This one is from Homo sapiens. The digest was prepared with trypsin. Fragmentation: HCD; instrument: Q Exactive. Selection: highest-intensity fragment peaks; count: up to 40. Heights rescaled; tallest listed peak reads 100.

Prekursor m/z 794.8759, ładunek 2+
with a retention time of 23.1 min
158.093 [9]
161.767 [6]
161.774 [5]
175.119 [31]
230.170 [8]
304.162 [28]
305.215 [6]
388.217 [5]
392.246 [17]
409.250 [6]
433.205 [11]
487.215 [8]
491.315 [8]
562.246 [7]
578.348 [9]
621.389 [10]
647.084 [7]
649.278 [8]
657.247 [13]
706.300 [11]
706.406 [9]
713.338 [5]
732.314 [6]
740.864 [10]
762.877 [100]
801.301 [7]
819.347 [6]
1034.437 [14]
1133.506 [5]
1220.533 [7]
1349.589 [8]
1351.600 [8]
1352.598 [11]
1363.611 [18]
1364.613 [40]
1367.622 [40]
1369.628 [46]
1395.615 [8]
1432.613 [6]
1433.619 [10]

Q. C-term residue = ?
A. Arginine [R].

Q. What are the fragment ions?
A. 175.119 y1, 304.162 y2, 433.205 y3, 562.246 y4, 649.278 y5, 392.246 b1, 491.315 b2, 578.348 b3, 706.406 b4, 158.093 y1-NH3, 732.314 y6-CH4SO, 819.347 y7-CH4SO, 1034.437 y9-CH4SO, 1133.506 y10-CH4SO, 762.877 precursor-CH4SO(2+), 305.215 tag ion

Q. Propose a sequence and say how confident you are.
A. (tmtpro)-SVSQSM(ox)SEEER
ID confidence: almost certain, 99%
Runners-up: none in contention